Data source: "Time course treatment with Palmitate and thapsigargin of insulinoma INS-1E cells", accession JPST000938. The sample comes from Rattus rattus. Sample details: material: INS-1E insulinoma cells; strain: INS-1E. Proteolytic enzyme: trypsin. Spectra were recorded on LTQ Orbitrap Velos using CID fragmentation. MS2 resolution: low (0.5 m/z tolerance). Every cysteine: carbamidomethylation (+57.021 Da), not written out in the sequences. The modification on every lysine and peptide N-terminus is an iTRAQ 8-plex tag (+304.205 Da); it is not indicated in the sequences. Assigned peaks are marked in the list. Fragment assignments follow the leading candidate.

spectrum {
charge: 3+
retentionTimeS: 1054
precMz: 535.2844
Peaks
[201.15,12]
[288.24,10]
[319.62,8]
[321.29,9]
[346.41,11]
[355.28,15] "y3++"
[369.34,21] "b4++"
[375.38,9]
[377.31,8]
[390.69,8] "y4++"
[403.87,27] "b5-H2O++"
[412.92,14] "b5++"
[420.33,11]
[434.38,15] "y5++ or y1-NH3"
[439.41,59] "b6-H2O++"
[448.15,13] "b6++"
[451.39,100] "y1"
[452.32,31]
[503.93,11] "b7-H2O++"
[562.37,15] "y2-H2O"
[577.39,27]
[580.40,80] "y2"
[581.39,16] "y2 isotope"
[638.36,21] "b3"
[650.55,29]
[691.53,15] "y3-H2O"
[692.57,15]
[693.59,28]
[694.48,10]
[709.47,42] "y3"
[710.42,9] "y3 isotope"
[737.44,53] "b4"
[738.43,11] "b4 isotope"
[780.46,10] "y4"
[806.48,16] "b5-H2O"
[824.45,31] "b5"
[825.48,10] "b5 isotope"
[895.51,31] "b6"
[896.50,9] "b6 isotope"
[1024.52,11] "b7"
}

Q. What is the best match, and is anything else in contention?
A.
- M(+15.99)ADVSAEEK (prob. 0.99)